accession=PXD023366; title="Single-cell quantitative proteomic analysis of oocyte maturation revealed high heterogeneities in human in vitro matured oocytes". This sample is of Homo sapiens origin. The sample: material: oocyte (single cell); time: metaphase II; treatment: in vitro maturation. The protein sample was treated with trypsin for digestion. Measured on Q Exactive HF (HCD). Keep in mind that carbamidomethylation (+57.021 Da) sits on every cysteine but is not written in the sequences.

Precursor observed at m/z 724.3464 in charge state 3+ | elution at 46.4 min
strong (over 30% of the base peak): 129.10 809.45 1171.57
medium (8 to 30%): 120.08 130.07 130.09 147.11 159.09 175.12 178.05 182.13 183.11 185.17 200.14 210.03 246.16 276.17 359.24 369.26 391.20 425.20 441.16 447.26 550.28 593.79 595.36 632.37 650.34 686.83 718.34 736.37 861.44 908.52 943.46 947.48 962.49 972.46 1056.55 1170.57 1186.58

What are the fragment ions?
175.12 [y(1)] | 632.37 [y(6)] | 861.44 [y(8)] | 962.49 [y(9)] | 550.28 [y(10)^2] | 1186.58 [y(11)] | 593.79 [y(11)^2] | 686.83 [y(12)^2] | 736.37 [y(13)^2] | 972.46 [y(17)^2] | 441.16 [b(4)-17] | 200.14 [a(2)] | 718.34 [parent-18^3] | 159.09 [imm W]

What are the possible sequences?
QVDDLEVWSHTNDTIGSVR, probability 90%